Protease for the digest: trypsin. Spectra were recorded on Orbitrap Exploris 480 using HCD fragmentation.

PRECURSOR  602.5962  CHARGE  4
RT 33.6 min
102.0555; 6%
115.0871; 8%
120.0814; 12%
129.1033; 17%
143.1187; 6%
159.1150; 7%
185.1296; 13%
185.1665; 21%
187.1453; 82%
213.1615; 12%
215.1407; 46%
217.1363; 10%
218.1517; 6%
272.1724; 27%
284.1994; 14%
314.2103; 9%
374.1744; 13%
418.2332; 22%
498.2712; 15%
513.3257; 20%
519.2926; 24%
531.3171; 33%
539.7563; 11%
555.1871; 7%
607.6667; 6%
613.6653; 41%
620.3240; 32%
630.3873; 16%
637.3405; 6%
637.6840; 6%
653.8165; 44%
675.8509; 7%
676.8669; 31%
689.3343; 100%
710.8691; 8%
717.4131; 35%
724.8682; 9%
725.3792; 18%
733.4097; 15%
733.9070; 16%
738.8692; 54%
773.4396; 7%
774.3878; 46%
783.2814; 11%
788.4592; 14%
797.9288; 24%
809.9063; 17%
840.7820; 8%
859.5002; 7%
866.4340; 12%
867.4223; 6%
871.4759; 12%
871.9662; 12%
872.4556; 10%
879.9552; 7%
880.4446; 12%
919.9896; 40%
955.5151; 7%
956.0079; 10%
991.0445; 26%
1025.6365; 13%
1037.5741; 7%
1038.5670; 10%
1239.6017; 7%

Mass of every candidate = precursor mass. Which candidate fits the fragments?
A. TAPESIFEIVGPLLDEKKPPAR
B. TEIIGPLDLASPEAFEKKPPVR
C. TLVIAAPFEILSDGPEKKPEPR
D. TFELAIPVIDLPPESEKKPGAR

It's C: TLVIAAPFEILSDGPEKKPEPR. Counting the matched b and y ions gives 0 for A, 0 for B, 15 for C and 1 for D.

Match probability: 90%
Marked peaks:
- imm E, 102.0555
- imm F, 120.0814
- a2, 187.1453
- b2, 215.1407
- y2, 272.1724
- internal VIA, 284.1994
- b3, 314.2103
- internal PFE, 374.1744
- y4, 498.2712
- y9²⁺, 519.2926
- y16³⁺, 613.6653
- y11²⁺, 620.3240
- y17³⁺, 637.3405
- y12²⁺, 676.8669
- y13²⁺, 733.4097
- y13²⁺ M+1, 733.9070
- y14²⁺, 797.9288
- y15²⁺, 871.4759
- y16²⁺, 919.9896
- y17²⁺, 955.5151
- y18²⁺, 991.0445
- y9, 1037.5741
- y19-H2O²⁺, 1038.5670
Apparently also in the isolation window: TAVRWDHPDLDAVAAASVLAEAK (4+, m/z 602.32): y2 218.1517, y4 418.2332, y5 531.3171, y6 630.3873, y8 788.4592, y9 859.5002, b7 866.4340